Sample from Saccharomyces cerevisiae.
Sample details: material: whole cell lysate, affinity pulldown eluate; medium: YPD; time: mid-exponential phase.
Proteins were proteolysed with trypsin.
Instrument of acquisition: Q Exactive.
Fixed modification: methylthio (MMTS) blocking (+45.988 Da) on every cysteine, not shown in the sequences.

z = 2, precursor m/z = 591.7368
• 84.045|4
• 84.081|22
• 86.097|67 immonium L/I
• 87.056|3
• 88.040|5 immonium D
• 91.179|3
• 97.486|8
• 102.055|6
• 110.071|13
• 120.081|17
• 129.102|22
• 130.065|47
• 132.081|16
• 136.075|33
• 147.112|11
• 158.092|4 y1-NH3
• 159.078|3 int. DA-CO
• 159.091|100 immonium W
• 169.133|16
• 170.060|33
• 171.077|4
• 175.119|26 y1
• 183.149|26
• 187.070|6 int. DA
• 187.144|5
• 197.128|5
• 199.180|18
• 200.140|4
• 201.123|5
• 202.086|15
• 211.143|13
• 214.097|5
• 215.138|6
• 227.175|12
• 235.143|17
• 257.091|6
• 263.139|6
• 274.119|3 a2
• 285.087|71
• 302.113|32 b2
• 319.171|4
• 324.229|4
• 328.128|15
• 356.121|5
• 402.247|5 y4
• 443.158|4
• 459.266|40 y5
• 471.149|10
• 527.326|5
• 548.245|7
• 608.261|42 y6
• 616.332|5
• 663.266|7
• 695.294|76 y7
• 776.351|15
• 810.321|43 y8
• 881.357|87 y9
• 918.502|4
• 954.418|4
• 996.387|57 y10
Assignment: WDADSCGGGLR
Conf.: very high
Modifications: only the fixed ones; Molecular formula: C47H71N15O17S2; Theoretical neutral mass: 1181.4594 Da; Error: -0.3 ppm; Explained intensity: 51%; Backbone bonds with an ion: 8 of 10; Protein match: Mannan endo-1,6-alpha-mannosidase DCW1 (DCW1, P36091); Residues: 159-169; Measured neutral mass: 1181.459 Da; Stretches of unproven order: G8-L10